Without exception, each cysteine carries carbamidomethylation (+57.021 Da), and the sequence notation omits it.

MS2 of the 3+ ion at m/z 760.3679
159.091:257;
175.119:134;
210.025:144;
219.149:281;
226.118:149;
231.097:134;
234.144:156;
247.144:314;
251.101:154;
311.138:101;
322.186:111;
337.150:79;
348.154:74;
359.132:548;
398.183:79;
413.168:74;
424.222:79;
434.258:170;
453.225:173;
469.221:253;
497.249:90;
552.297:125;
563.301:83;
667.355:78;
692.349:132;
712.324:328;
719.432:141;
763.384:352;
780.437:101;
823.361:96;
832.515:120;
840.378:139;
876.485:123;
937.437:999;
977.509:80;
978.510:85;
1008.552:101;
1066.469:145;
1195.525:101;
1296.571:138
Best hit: VFLYFAEITEEPQCVMFR (99%)
Modifications: only the fixed ones
Calculated mass: 2278.0802 Da
Error: +0.7 ppm
Share of listed intensity explained: 55%
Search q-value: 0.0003
Source protein: Complement C4-B (LOC106581002, A0A1S3NRS7)
Residues: 1493-1510
Species: Salmo salar
Precursor neutral mass: 2278.082 Da
Assignments:
- 175.119: y1
- 219.149: a2
- 226.118: int(PQ)
- 231.097: int(TE)
- 247.144: b2
- 311.138: int(YF)
- 322.186: y2
- 348.154: y5-17^2+
- 424.222: int(FLY)
- 453.225: y3
- 469.221: y7^2+
- 552.297: y4
- 712.324: y5
- 823.361: y6-17
- 840.378: y6
- 937.437: y7
- 1066.469: y8
- 1195.525: y9
- 1296.571: y10

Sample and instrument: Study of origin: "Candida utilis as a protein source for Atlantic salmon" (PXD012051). The sample was sourced from Salmo salar. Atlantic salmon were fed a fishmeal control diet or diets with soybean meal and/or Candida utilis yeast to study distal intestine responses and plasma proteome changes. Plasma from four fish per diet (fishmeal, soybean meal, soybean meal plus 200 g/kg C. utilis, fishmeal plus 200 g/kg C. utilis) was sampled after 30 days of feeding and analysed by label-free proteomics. Conditions of this sample: material: blood plasma. The protease here was trypsin. Acquisition instrument: Q Exactive.